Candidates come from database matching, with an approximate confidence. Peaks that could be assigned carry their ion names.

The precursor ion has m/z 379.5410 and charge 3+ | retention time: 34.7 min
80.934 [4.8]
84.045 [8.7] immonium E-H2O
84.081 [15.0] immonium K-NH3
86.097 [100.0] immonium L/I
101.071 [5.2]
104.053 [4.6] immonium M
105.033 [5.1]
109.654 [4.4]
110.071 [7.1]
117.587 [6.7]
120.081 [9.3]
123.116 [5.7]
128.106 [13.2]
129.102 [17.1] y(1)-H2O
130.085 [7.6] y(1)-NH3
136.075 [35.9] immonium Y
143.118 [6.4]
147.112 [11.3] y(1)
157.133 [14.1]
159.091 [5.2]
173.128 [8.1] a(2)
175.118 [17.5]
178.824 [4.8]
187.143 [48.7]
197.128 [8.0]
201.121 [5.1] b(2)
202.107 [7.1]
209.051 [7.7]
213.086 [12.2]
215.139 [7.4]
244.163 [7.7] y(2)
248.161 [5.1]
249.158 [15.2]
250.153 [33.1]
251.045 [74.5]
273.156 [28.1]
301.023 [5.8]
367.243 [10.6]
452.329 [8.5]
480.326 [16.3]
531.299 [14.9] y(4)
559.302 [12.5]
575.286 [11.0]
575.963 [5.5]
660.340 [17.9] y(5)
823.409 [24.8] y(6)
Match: VTLYEMRPK
Confidence: near certain
Elemental formula: C51H85N13O14S | Mass error: -4.2 ppm | Organism: Nitrospira moscoviensis

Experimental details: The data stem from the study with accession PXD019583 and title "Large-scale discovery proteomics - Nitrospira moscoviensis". Species: Nitrospira moscoviensis. Sample details: run type: fraction series; strain: M-1; genome: NZ_CP011801.1; material: cells; medium: NOB mineral salts medium with nitrite; setting: membrane bioreactor, steady state; extract: soluble protein fraction, high pH reversed-phase fractionated; fraction: high pH fraction 4. Digested with trypsin. Acquisition was done on Q Exactive.